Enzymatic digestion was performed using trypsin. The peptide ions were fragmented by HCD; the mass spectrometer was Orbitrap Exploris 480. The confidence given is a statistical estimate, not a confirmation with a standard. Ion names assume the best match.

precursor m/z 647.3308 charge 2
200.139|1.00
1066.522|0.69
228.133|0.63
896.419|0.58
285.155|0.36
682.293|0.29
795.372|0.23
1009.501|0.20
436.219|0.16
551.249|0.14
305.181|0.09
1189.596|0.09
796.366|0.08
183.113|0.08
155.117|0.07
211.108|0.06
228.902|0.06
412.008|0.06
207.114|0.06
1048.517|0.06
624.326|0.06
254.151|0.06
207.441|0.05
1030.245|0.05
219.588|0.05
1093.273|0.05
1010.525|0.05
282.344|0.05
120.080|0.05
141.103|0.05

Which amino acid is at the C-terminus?
K, lysine.

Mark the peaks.
305.181,y3 +ASK
436.219,y4 +M
551.249,y5 +D
682.293,y6 +M
795.372,y7 +L
896.419,y8 +T
1009.501,y9 +L
1066.522,y10 +G
228.133,b2 +NL
285.155,b3 +G
1048.517,y10-H2O
211.108,b2-NH3
200.139,a2

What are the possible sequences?
- NLGLTLMDMASK (confidence 0.99)

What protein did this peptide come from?
Argininosuccinate lyase (argH, A0A4P9C4N4), residues 134 to 145.

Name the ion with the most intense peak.
The annotation at m/z 200.139 is a2, which stands for the first 2 residues (NL), charge 1+, minus CO.

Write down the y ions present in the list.
y3, y4, y5, y6, y7, y8, y9 and y10.